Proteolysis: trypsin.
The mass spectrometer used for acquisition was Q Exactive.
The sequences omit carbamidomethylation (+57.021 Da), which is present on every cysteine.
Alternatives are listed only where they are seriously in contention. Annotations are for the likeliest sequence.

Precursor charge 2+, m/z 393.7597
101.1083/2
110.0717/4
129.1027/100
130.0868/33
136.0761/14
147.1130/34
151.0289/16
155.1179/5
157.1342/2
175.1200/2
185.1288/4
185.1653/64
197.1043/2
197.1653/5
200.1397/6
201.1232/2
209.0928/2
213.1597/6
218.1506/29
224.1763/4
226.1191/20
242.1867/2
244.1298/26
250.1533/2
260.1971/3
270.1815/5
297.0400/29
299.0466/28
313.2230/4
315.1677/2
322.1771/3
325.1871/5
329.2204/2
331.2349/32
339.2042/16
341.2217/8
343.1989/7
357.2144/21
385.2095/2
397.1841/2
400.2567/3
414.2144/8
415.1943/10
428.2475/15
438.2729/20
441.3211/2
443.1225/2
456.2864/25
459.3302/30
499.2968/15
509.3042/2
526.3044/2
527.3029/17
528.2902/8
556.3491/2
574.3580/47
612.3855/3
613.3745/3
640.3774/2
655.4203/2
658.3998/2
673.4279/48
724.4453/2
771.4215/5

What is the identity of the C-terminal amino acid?
It is lysine (K).

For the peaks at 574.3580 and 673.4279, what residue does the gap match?
The distance between the peaks is 99.0699, which fits the residue mass of valine (V), 99.0684.

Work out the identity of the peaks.
  129.1027 y1-H2O+
  185.1653 a2+
  673.4279 y6+
  574.3580 y5+
  147.1130 y1+
  130.0868 y1-NH3+
  331.2349 y3+
  459.3302 y4+
  218.1506 y2+
  244.1298 int DK
  456.2864 b4+
  357.2144 int DKL
  438.2729 b4-H2O+
  343.1989 int VDK
  213.1597 b2+
  200.1397 y2-H2O+
  185.1288 int LA
  313.2230 y3-H2O+
  201.1232 y2-NH3+
  157.1342 int LA-CO
  441.3211 y4-H2O+
  655.4203 y6-H2O+
  242.1867 int KL
  101.1083 immonium K
  556.3491 y5-H2O+

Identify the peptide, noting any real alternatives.
IVDKLAK (99%)

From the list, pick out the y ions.
y1, y2, y3, y4, y5 and y6.

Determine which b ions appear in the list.
b2 and b4.